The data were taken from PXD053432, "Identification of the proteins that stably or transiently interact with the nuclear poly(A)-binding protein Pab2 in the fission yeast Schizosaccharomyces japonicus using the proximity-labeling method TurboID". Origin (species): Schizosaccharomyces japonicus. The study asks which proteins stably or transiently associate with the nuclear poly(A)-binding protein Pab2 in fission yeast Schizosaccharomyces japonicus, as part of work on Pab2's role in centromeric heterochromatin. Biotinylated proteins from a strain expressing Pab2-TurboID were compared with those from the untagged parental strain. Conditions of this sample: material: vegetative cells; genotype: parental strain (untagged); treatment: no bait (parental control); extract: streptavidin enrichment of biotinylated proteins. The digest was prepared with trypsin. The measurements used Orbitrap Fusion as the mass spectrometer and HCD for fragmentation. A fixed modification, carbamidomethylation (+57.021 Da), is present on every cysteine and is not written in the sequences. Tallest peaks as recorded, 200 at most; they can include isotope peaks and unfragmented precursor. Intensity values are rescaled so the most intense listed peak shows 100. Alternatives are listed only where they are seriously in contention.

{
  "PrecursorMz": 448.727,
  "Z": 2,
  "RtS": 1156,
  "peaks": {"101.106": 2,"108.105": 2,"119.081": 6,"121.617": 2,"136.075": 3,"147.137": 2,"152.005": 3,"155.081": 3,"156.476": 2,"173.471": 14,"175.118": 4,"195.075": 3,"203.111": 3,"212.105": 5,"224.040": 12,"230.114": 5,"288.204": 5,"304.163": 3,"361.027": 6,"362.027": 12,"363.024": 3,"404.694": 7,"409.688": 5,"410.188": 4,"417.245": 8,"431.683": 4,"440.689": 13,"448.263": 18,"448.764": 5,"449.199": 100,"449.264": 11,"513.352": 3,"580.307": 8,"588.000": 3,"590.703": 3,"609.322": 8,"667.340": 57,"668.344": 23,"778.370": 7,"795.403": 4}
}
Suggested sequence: TQSYLER
Match confidence: 99%
Matched intensity: 33%
Backbone bonds with an ion: 6 of 6
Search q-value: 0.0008
Interpreted peaks:
* 136.075 = imm Y
* 175.118 = y1
* 212.105 = b2-H2O
* 230.114 = b2
* 304.163 = y2
* 417.245 = y3
* 580.307 = y4
* 667.340 = y5
* 668.344 = y5 iso1
* 778.370 = y6-NH3
* 795.403 = y6